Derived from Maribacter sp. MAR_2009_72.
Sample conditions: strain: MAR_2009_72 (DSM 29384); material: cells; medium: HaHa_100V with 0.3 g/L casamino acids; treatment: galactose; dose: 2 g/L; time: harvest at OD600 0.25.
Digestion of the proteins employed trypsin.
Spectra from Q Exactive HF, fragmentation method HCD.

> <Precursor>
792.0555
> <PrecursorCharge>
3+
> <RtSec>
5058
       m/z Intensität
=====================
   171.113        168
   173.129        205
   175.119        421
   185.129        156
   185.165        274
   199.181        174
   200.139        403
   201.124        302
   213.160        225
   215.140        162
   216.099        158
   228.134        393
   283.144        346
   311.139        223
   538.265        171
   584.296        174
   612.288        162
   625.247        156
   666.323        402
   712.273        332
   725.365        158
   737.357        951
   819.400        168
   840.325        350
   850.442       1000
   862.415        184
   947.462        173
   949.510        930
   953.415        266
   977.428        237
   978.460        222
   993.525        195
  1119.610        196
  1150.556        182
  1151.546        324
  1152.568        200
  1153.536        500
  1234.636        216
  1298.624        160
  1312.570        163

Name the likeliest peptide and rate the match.
FYMGISAQNQDGIVLAQEFSR - 0.99

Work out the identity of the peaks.
171.11 -> internal-GI; 173.13 -> internal-IS-CO; 175.12 -> y1; 185.13 -> internal-LA; 185.17 -> internal-IV-CO; 201.12 -> internal-IS; 213.16 -> internal-IV; 283.14 -> a2; 311.14 -> b2; 538.27 -> y4; 612.29 -> b5; 666.32 -> y5; 737.36 -> y6; 850.44 -> y7; 949.51 -> y8; 1119.61 -> y10; 1234.64 -> y11; 1312.57 -> b12

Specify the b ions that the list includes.
b2, b5 and b12.

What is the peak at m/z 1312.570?
The m/z 1312.570 peak is b12, meaning the first 12 residues (FYMGISAQNQDG), charge 1+.

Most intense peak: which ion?
Ion: y7. m/z: 850.442. Corresponds to the last 7 residues (LAQEFSR), charge 1+.